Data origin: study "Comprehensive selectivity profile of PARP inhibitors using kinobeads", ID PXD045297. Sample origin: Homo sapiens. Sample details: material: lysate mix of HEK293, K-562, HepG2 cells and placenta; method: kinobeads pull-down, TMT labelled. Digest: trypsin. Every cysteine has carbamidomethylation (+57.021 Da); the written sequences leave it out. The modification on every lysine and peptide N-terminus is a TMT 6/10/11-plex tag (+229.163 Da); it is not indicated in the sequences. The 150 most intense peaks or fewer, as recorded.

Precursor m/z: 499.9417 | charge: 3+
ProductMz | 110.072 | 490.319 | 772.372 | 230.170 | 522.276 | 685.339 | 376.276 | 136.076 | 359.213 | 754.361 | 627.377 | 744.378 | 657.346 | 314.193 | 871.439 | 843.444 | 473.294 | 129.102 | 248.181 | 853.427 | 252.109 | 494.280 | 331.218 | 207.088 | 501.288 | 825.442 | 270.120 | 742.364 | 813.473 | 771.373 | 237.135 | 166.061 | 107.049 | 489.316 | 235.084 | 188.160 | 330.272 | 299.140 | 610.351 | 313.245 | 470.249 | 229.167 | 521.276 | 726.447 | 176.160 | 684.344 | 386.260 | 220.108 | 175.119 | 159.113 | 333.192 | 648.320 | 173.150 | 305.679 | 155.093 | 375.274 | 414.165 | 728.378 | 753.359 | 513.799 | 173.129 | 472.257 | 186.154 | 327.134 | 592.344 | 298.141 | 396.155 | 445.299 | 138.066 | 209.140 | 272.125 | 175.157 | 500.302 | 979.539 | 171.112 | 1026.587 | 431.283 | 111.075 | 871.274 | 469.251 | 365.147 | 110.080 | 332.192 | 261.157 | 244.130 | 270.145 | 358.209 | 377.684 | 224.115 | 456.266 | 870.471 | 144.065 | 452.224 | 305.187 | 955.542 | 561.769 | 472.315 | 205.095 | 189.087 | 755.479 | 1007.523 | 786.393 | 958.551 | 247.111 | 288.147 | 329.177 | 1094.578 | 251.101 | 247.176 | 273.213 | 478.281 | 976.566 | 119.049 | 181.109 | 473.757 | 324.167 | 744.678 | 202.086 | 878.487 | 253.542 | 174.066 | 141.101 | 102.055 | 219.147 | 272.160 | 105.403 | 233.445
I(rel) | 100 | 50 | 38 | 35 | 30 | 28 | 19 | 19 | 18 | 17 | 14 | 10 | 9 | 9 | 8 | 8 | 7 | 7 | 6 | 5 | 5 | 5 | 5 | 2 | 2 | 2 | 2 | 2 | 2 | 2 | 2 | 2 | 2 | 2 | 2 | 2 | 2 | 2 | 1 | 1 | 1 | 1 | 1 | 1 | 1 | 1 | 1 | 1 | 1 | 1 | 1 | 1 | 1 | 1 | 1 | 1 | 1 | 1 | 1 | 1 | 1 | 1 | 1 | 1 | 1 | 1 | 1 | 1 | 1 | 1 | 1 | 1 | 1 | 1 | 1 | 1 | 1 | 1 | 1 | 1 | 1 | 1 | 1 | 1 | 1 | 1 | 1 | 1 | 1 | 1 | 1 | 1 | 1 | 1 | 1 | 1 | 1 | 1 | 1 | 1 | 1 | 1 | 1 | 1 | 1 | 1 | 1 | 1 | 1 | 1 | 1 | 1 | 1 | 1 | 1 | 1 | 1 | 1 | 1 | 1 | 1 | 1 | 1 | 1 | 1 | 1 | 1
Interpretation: EYYSVHNK
Certainty: 0.99
Modifications: only the fixed ones
Elemental formula: C63[13C]8H106N14[15N]2O19
Calculated mass: 1496.8029 Da
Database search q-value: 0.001
Source protein: Hepatocyte growth factor receptor (MET, P08581)
Residues: 1233-1240
Protein's organism: Homo sapiens
Labelled peaks:
376.276 → y1
490.319 → y2
627.377 → y3
314.193 → y3²⁺
726.447 → y4
813.473 → y5
359.213 → b1
522.276 → b2
685.339 → b3
772.372 → b4
871.439 → b5
561.769 → b7²⁺
473.294 → y2-NH3
610.351 → y3-NH3
305.679 → y3-NH3²⁺
754.361 → b4-H2O
853.427 → b5-H2O
331.218 → a1
494.280 → a2
657.346 → a3
744.378 → a4
843.444 → a5
209.140 → internal-VH-CO
224.115 → internal-HN-CO
237.135 → internal-VH
251.101 → internal-YS
252.109 → internal-HN
299.140 → internal-YY-CO
324.167 → internal-SVH
327.134 → internal-YY
396.155 → internal-YYS-H2O
414.165 → internal-YYS
102.055 → immonium E
110.072 → immonium H
136.076 → immonium Y
230.170 → intact tag
111.075 → immonium H isotope